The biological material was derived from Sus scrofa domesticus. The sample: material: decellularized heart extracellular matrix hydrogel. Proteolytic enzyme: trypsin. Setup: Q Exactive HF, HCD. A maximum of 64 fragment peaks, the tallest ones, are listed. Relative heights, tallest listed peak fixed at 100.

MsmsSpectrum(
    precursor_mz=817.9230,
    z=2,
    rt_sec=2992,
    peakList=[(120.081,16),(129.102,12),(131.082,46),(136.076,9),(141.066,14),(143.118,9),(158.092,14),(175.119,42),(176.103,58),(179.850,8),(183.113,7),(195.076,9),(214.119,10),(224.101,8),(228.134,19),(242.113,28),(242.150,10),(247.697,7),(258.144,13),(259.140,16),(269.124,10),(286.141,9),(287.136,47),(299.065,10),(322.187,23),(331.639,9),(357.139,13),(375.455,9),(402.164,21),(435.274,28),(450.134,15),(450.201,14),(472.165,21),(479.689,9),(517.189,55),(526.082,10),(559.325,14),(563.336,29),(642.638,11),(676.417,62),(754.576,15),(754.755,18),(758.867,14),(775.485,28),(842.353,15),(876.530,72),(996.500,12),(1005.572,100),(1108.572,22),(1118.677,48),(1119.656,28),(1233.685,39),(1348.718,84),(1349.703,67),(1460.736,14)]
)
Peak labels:
m/z 175.119: y1
m/z 322.187: y2
m/z 435.274: y3
m/z 563.336: y4
m/z 676.417: y5
m/z 775.485: y6
m/z 876.530: y7
m/z 1005.572: y8
m/z 1118.677: y9
m/z 1233.685: y10
m/z 1348.718: y11
m/z 287.136: b2
m/z 402.164: b3
m/z 517.189: b4
m/z 1460.736: b12
m/z 158.092: y1-NH3
m/z 269.124: b2-H2O
m/z 842.353: b7-H2O
m/z 131.082: a1
m/z 259.140: a2
m/z 242.150: LQ internal
m/z 120.081: immonium F
First choice: [Carbamidomethyl]-TQDDIETVLQLFR
Estimated confidence: 0.75
Other possibilities: -
Precursor neutral mass: 1633.831 Da